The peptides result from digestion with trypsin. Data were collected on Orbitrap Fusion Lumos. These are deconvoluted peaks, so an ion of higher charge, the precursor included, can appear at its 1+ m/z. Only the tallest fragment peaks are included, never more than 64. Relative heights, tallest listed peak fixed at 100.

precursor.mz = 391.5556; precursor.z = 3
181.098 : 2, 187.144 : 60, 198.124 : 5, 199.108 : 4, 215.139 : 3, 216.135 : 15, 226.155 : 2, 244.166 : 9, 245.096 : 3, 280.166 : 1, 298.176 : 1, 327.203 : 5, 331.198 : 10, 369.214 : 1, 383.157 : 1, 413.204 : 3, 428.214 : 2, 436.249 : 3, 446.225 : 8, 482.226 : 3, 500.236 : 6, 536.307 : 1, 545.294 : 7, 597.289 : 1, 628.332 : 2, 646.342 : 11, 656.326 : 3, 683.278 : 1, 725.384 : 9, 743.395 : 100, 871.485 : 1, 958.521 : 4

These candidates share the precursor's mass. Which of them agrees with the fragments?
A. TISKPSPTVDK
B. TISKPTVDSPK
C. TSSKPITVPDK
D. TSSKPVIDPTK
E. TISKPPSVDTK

Answer: B (TISKPTVDSPK). Counting the matched b and y ions gives 7 for A, 11 for B, 1 for C, 1 for D and 7 for E.

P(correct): 99%
Fragment ions: {"int(PT-H2O)": 181.098, "a2": 187.144, "int(SK-H2O)": 198.124, "int(PT)": 199.108, "b2": 215.139, "int(SK)": 216.135, "y2-H2O": 226.155, "y2": 244.166, "int(PTV-H2O)": 280.166, "int(PTV)": 298.176, "int(KPT)": 327.203, "y3": 331.198, "int(PTVD)": 413.204, "y4-H2O": 428.214, "y8++": 436.249, "y4": 446.225, "int(PTVDS)": 500.236, "y10++": 536.307, "y5": 545.294, "int(PTVDSP)": 597.289, "y6-H2O": 628.332, "y6": 646.342, "y7-H2O": 725.384, "y7": 743.395, "y8": 871.485, "y9": 958.521}